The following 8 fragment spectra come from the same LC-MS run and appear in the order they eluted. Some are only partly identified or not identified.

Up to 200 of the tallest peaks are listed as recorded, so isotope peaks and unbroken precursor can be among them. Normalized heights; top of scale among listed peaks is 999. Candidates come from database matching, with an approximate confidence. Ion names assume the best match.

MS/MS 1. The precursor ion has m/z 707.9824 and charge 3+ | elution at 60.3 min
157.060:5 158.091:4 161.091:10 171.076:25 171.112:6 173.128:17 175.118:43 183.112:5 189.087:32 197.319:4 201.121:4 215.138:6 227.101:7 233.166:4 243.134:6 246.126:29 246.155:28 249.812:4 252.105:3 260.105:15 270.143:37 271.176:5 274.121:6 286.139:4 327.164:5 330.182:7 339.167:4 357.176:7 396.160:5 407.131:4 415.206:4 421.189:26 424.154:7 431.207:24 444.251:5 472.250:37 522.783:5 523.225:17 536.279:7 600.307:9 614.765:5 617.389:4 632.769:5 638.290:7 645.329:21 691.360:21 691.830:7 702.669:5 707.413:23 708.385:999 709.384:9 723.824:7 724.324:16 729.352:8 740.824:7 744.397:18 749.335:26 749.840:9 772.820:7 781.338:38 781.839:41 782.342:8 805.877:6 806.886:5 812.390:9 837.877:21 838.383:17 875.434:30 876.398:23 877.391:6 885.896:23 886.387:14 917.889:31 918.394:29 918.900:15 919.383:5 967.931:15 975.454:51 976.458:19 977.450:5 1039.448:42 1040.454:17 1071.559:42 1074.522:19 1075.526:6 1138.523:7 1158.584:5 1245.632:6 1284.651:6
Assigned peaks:
y1: 175.118
y2: 246.155
y4: 472.250
y5: 600.307
y6: 729.352
y8: 1039.448
y9: 1138.523
y10++: 638.290
y12++: 723.824
y13++: 781.338
y14++: 837.877
y15++: 917.889
b2: 189.087
y1-NH3: 158.091
y7-CH4SO: 812.390
y8-CH4SO: 975.454
y9-CH4SO: 1074.522
y13-CH4SO++: 749.335
y13-NH3++: 772.820
y14-CH4SO++: 805.877
y15-CH4SO++: 885.896
b2-H2O: 171.076
b3-H2O: 270.143
b11-H2O++: 614.765
a2: 161.091
internal IN[Deamidated]G: 286.139
internal N[Deamidated]GNH: 424.154
y13-CH4SO++ 13C: 749.840
y13++ 13C: 781.839
y13++ 13C2: 782.342
y14++ 13C: 838.383
y15++ 13C: 918.394
y15++ 13C2: 918.900
y8-CH4SO 13C: 976.458
y8 13C: 1040.454
y9-CH4SO 13C: 1075.526
Peptide: STVC[Carbamidomethyl]IN[Deamidated]GNHVYM[Oxidation]EQPEAR - 95%; or STVC[Carbamidomethyl]INGN[Deamidated]HVYM[Oxidation]EQPEAR - 5%
These differ only in where the modification sits.
PTMs: carbamidomethylation on C4, deamidation on N6 and oxidation on M12 | Formula: C87H136N26O32S2 | Calculated monoisotopic mass: 2120.9255 Da | Matched intensity: 31%

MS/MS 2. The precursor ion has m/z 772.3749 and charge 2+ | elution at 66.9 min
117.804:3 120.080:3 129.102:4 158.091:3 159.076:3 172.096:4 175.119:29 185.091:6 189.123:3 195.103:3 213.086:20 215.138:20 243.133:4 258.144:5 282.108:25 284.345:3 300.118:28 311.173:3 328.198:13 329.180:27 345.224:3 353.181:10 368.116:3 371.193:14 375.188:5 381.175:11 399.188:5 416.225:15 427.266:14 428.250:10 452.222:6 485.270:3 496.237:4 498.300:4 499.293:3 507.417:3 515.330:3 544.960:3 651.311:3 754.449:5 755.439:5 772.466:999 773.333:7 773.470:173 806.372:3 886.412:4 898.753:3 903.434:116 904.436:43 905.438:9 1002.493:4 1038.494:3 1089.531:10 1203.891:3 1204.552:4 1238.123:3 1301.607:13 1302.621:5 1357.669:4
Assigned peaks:
y1: 175.119
y6: 806.372
y7: 903.434
y7++: 452.222
y8: 1002.493
y9: 1089.531
y10: 1204.552
y11: 1301.607
y11++: 651.311
b2: 243.133
y1-NH3: 158.091
y7-NH3: 886.412
a2: 215.138
internal PD-CO: 185.091
internal PD: 213.086
internal PDS-H2O: 282.108
internal PDS: 300.118
internal PDSV: 399.188
internal PDSVP: 496.237
y7 13C: 904.436
y7 13C2: 905.438
y11 13C: 1302.621
Peptide: ELPDSVPQE[Methyl]C[Carbamidomethyl]TVR - 85%
PTMs: methylation on E9 and carbamidomethylation on C10 | Formula: C64H106N18O24S | Calculated monoisotopic mass: 1542.7348 Da | Matched intensity: 21%

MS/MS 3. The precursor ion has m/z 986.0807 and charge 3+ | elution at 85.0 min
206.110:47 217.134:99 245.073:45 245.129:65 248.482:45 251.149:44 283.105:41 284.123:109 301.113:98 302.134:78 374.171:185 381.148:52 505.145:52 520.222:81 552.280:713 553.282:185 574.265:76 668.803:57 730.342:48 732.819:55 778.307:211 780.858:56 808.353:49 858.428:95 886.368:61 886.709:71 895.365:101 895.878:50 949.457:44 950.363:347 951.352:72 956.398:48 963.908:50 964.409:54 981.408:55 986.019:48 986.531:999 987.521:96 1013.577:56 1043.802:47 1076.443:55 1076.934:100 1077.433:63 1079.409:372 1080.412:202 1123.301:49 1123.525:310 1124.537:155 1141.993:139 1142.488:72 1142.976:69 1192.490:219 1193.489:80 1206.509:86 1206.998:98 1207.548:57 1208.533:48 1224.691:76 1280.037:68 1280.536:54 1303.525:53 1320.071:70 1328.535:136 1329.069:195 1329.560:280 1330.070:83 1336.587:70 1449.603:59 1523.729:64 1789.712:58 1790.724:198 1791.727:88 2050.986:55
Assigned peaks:
y4: 520.222
y6: 778.307
y8: 950.363
y9: 1079.409
y10: 1192.490
y12: 1449.603
y15: 1789.712
y15++: 895.365
y16++: 963.908
y19++: 1141.993
y20++: 1206.509
y21++: 1280.037
b3: 301.113
y6-NH3++: 381.148
y11-NH3: 1303.525
y15-H2O++: 886.368
y18-H2O++: 1076.443
y18-NH3++: 1076.934
y22-NH3++: 1320.071
b3-H2O: 283.105
internal PFE: 374.171
internal PFEIQD: 730.342
y16++ 13C: 964.409
y18-NH3++ 13C: 1077.433
y9 13C: 1080.412
y19++ 13C: 1142.488
y10 13C: 1193.489
y21++ 13C: 1280.536
Peptide: GENPFEIQDHPQDQ[Deamidated]QIEGDEEDEEK - 40%; or GENPFEIQDHPQDQQ[Deamidated]IEGDEEDEEK - 35%; or GENPFEIQDHPQ[Deamidated]DQQIEGDEEDEEK - 20%
These differ only in where the modification sits.

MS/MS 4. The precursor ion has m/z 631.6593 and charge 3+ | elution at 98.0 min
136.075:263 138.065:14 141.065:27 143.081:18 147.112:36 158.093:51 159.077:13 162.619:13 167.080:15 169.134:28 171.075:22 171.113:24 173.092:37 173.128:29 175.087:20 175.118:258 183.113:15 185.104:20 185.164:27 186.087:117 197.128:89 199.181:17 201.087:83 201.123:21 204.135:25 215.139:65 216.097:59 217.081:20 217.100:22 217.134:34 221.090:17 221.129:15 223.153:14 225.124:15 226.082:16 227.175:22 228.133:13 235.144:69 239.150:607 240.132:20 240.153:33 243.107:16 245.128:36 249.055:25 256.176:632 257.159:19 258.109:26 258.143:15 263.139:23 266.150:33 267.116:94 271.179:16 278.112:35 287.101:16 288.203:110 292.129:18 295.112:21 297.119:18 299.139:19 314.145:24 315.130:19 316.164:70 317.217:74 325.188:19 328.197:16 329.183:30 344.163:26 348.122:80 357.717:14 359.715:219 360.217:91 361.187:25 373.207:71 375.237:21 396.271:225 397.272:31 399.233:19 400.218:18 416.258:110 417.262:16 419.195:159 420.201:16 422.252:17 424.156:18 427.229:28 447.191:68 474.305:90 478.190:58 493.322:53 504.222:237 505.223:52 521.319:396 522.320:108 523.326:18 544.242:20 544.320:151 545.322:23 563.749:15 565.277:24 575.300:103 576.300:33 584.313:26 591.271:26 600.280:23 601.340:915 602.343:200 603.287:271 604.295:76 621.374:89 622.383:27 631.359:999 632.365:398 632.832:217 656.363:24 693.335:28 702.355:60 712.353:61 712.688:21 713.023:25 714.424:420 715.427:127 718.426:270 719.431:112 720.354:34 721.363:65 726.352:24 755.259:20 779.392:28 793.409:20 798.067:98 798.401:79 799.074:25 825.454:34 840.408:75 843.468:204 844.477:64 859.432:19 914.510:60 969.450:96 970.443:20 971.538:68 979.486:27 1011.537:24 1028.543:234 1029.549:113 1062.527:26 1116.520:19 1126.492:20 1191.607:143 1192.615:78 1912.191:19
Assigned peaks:
y1: 175.118
y2: 288.203
y3: 416.258
y4: 544.320
y5: 601.340
y6: 714.424
y6++: 357.717
y7: 843.468
y8: 914.510
y10: 1028.543
y11: 1191.607
b2: 256.176
b4: 504.222
b5: 603.287
b6: 702.355
y1-NH3: 158.093
y2-NH3: 271.179
y3-NH3: 399.233
y5-NH3: 584.313
y7-H2O: 825.454
b2-NH3: 239.150
internal IG: 171.113
internal AE-CO: 173.092
internal GQ: 186.087
internal AE: 201.087
internal YG: 221.090
internal VY-CO: 235.144
internal PC[Trioxidation]: 249.055
internal GAE: 258.109
internal VY: 263.139
internal YGG: 278.112
internal GQQ: 314.145
internal GGAE: 315.130
internal PC[Trioxidation]V: 348.122
internal IGQQ: 427.229
internal PC[Trioxidation]VV: 447.191
imm. Y: 136.075
b2-NH3 13C: 240.153
y3 13C: 417.262
b4 13C: 505.223
y4 13C: 545.322
y5 13C: 602.343
b5 13C: 604.295
y6 13C: 715.427
y7 13C: 844.477
y10 13C: 1029.549
y11 13C: 1192.615
Peptide: VRPC[Trioxidation]VVYGGAEIGQQIR - 90%
PTMs: trioxidation on C4 | Formula: C80H133N25O26S | Calculated monoisotopic mass: 1891.9574 Da | Matched intensity: 50%

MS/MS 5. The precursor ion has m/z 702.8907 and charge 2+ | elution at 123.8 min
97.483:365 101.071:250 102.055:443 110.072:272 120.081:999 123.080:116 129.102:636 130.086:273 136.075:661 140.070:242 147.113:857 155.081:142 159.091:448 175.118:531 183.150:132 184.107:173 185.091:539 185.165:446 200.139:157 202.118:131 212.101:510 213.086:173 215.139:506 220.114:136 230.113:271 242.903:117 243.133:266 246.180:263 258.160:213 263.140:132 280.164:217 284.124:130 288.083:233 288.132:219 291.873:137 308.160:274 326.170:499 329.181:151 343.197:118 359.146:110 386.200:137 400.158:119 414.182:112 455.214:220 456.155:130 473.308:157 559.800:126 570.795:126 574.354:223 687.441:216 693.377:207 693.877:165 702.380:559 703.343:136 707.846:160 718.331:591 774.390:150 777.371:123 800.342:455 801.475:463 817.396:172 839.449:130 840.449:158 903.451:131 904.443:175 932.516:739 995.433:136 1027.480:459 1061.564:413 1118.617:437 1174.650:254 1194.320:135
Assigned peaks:
y1: 147.113
y2: 246.180
y4: 473.308
y5: 574.354
y6: 687.441
y7: 801.475
y8: 932.516
y9: 1061.564
y10: 1174.650
b2: 230.113
b3: 343.197
y1-H2O: 129.102
y1-NH3: 130.086
b2-H2O: 212.101
b2-NH3: 213.086
b3-NH3: 326.170
b4-NH3: 455.214
b9-H2O: 1027.480
a1: 101.071
a2: 202.118
p-H2O++: 693.377
p++: 702.380
internal NLT: 329.181
imm. E: 102.055
p-H2O++ 13C: 693.877
Peptide: QTLEMNLTNLVK at M+1 - 90%
PTMs: none | Formula: C60H106N16O20S | Calculated monoisotopic mass: 1402.7490 Da | Matched intensity: 42%

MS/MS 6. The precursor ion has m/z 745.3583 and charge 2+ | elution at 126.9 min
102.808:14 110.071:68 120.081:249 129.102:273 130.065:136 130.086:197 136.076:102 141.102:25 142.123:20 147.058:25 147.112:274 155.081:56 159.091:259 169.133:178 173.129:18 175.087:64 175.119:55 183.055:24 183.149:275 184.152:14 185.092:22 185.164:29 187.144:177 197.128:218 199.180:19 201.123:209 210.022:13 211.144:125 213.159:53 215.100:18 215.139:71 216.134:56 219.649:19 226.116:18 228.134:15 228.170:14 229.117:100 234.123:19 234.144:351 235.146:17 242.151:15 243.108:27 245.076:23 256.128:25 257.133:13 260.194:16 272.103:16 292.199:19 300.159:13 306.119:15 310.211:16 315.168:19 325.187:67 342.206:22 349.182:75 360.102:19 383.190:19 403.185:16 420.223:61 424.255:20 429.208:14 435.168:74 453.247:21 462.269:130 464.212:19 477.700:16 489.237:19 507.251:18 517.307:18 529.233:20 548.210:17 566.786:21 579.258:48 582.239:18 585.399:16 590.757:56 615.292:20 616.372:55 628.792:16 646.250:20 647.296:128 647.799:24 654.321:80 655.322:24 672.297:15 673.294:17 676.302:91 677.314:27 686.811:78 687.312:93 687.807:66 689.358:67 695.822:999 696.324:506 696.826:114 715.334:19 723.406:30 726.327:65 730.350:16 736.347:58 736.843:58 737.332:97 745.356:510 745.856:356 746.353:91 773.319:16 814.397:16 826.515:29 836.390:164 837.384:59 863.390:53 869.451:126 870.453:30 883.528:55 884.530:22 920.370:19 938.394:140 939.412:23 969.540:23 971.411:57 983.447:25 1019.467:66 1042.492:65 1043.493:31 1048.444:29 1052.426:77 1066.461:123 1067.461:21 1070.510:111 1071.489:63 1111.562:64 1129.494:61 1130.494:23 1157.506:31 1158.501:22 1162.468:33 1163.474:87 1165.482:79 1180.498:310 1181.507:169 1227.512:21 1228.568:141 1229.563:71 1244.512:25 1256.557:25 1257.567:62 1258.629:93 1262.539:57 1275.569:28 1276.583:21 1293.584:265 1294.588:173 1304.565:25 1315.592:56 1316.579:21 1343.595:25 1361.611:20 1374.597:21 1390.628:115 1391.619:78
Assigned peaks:
y1: 147.112
y2: 234.144
y3: 420.223
y4: 507.251
y5: 654.321
y7: 938.394
y8: 1066.461
y9: 1180.498
y9++: 590.757
y10: 1293.584
y10++: 647.296
y11: 1390.628
y11++: 695.822
b2: 197.128
b3: 310.211
b4: 424.255
b7: 836.390
b8: 983.447
b10: 1256.557
b11: 1343.595
y1-H2O: 129.102
y1-NH3: 130.086
y2-H2O: 216.134
y4-H2O: 489.237
y6-H2O: 773.319
y8-H2O: 1048.444
y9-NH3: 1163.474
y9-NH3++: 582.239
y10-H2O: 1275.569
y11-H2O++: 686.811
y11-NH3++: 687.312
b3-H2O: 292.199
a2: 169.133
a10: 1228.568
p-H2O++: 736.347
p++: 745.356
internal PL-CO: 183.149
internal PL: 211.144
internal LN: 228.134
internal NQ: 243.108
internal PLN: 325.187
internal PLNQ: 453.247
imm. F: 120.081
imm. W: 159.091
internal PL-CO 13C: 184.152
y2 13C: 235.146
y10++ 13C: 647.799
y5 13C: 655.322
y11++ 13C: 696.324
y11++ 13C2: 696.826
p-H2O++ 13C: 736.843
p++ 13C: 745.856
p++ 13C2: 746.353
y8 13C: 1067.461
y9 13C: 1181.507
a10 13C: 1229.563
y10-H2O 13C: 1276.583
y10 13C: 1294.588
Peptide: VPLNQFDFSWSK with a sodium ion in place of a proton (+21.982 Da); the site is not settled - 90%

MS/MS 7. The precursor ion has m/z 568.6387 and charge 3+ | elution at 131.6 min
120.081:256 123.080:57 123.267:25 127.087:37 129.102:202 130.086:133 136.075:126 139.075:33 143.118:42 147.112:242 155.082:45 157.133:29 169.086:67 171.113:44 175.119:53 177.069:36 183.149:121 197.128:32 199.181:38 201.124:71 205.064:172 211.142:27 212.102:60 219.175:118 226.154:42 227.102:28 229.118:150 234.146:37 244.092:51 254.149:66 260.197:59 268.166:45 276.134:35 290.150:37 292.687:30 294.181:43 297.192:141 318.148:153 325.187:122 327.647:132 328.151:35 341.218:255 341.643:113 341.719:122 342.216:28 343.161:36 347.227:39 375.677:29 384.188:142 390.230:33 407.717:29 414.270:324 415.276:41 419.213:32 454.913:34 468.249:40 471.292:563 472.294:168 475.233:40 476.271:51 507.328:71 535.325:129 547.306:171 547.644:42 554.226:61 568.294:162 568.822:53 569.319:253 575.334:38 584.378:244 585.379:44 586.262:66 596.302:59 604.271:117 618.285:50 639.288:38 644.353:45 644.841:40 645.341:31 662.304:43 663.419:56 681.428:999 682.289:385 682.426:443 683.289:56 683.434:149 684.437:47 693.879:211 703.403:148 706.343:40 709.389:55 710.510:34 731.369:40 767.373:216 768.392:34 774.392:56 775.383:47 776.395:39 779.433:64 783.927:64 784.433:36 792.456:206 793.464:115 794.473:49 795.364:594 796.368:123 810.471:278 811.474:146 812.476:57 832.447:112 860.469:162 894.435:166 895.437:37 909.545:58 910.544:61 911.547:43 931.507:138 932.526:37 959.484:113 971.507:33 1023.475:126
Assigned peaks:
y1: 147.112
y2: 260.197
y4: 414.270
y5: 471.292
y6: 584.378
y7: 681.428
y7++: 341.218
y8: 810.471
y9: 909.545
y12++: 644.353
y13++: 693.879
b2: 205.064
b3: 318.148
b5: 554.226
b6: 682.289
b7: 795.364
b8: 894.435
b9: 1023.475
y1-H2O: 129.102
y1-NH3: 130.086
y8-H2O: 792.456
b3-CH4SO: 254.149
b6-CH4SO: 618.285
b7-CH4SO: 731.369
b9-CH4SO: 959.484
a2: 177.069
a3: 290.150
a7: 767.373
p-CH4SO+++: 547.306
internal GP-CO: 127.087
internal GL-CO: 143.118
internal GP: 155.082
internal GL: 171.113
internal PL-CO: 183.149
internal VE-CO: 201.124
internal PL: 211.142
internal GPG: 212.102
internal EP: 227.102
internal VE: 229.118
internal PLG: 268.166
internal LGPG: 325.187
internal PLGPGI: 535.325
y7++ 13C: 341.719
y4 13C: 415.276
y5 13C: 472.294
p-CH4SO+++ 13C: 547.644
y6 13C: 585.379
y7 13C: 682.426
b6 13C: 683.289
y7 13C2: 683.434
y7 13C3: 684.437
y8-H2O 13C: 793.464
y8-H2O 13C2: 794.473
b7 13C: 796.368
y8 13C: 811.474
y8 13C2: 812.476
b8 13C: 895.437
y9 13C: 910.544
y9 13C2: 911.547
Peptide: M[Oxidation]GLVDQLVEPLGPGIK with a sodium ion in place of a proton (+21.982 Da); the site is not settled - 90%

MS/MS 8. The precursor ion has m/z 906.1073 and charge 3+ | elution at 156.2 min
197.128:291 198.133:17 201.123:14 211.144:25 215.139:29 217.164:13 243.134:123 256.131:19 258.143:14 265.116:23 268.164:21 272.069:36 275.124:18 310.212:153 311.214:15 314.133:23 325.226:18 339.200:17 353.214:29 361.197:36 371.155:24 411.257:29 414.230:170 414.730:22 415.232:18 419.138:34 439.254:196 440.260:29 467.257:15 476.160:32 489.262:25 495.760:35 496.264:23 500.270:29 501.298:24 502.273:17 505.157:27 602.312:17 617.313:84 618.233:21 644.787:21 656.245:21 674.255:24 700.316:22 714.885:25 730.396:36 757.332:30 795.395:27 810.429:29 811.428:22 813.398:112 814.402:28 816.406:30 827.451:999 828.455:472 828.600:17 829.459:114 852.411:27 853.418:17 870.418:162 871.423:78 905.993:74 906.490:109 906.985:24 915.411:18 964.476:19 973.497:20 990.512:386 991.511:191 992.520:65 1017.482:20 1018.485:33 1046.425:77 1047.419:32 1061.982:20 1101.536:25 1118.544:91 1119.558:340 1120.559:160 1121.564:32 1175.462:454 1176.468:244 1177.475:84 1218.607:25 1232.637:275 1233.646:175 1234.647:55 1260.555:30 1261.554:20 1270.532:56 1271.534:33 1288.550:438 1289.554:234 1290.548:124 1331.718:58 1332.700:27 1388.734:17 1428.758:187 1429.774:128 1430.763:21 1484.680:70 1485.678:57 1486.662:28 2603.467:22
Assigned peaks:
y2: 361.197
y3: 489.262
y4: 617.313
y5: 730.396
y6: 827.451
y6++: 414.230
y7: 990.512
y7++: 495.760
y8: 1119.558
y9: 1232.637
y10: 1331.718
y11: 1428.758
y11++: 714.885
b2: 272.069
b3: 419.138
b4: 476.160
b6: 674.255
b9: 1046.425
b10: 1175.462
b11: 1288.550
b11++: 644.787
b13: 1484.680
y6-NH3: 810.429
y7-NH3: 973.497
y8-H2O: 1101.536
b6-H2O: 656.245
b11-H2O: 1270.532
a11: 1260.555
internal PV: 197.128
internal IP: 211.144
internal EI-CO: 215.139
internal EI: 243.134
internal GPT: 256.131
internal KE: 258.143
internal IPV: 310.212
internal PTD: 314.133
internal PLQ: 339.200
internal GPTD: 371.155
internal EIPV: 439.254
internal PLQQ: 467.257
internal KEEI: 500.270
internal PTDKEE: 700.316
internal PV 13C: 198.133
internal IPV 13C: 311.214
y6++ 13C: 414.730
y6++ 13C2: 415.232
internal EIPV 13C: 440.260
y7++ 13C: 496.264
y6-NH3 13C: 811.428
y6 13C: 828.455
y6 13C2: 829.459
y7 13C: 991.511
y7 13C2: 992.520
y8 13C: 1120.559
y8 13C2: 1121.564
b10 13C: 1176.468
b10 13C2: 1177.475
y9 13C: 1233.646
y9 13C2: 1234.647
a11 13C: 1261.554
b11-H2O 13C: 1271.534
b11 13C: 1289.554
b11 13C2: 1290.548
y11 13C: 1429.774
b13 13C: 1485.678
Peptide: C[Carbamidomethyl]Q[Ammonia-loss]FGPTDKEEIPVLEYPLQQWR - 75%

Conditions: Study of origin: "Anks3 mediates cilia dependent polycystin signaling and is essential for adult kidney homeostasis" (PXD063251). The sample was sourced from Mus musculus. The study asks how Anks3 mediates cilia-dependent polycystin signaling in the kidney. Anks3 was immunoprecipitated from primary kidney cell cultures of an inducible Pkd1 conditional mouse line, with (Pkd1 knockout) or without (wild type) in vitro doxycycline induction, three mice each. The Anks3 interactors and phosphorylation changes were compared by label-free proteomics. Anti-Anks3 immunoprecipitation with Protein G magnetic beads; SDS-PAGE, 75 kDa band excised, in-gel reduction, alkylation and trypsin digestion; nanoACQUITY C18 nanoLC, Orbitrap HCD MS/MS, label-free quantitation, triplicate injections. Conditions of this sample: strain: Pkd1 flox/flox; Pax8rtTA; TetOCre; material: primary kidney cell culture; extract: anti-Anks3 immunoprecipitate, 75 kDa gel band. Protein cleavage by trypsin. Source instrument: Q Exactive Plus.